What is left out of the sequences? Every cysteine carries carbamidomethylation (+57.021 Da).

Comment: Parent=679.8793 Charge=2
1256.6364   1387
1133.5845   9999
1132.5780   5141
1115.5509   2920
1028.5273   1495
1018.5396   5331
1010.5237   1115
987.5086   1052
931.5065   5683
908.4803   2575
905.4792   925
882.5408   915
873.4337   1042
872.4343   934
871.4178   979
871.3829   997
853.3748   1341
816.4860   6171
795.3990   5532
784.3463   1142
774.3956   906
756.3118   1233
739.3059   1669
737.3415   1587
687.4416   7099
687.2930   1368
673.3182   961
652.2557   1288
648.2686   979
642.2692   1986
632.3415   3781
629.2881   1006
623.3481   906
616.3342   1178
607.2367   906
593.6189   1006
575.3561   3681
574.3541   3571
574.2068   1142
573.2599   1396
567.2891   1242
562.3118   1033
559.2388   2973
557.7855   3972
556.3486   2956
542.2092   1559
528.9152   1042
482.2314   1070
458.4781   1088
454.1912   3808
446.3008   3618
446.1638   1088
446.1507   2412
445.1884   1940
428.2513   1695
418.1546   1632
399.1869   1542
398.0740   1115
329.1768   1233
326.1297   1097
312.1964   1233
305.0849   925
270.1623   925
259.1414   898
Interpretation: LINSDEIQSIVK (0.99)
Modifications: none; Calculated mass: 1357.7453 Da; Bond coverage: 8 of 11; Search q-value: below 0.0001; Stretches of unproven order: S9-K12
Labelled peaks: [(428.2513, "b_4"), (446.1507, "internal NSDE"), (446.3008, "y_4"), (556.3486, "y_5-H2O"), (557.7855, "y_10-H2O^2+"), (574.3541, "y_5"), (623.3481, "y_11^2+"), (687.4416, "y_6"), (816.4860, "y_7"), (931.5065, "y_8"), (1018.5396, "y_9"), (1115.5509, "y_10-NH3"), (1132.5780, "y_10")]

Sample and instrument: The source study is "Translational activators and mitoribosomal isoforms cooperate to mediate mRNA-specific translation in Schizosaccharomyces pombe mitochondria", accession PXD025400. organism=Schizosaccharomyces pombe 927. Recorded for this sample: material: mitochondria; extract: anti-cMyc immunoprecipitate. Digestion protease: trypsin. Which instrument? timsTOF Pro.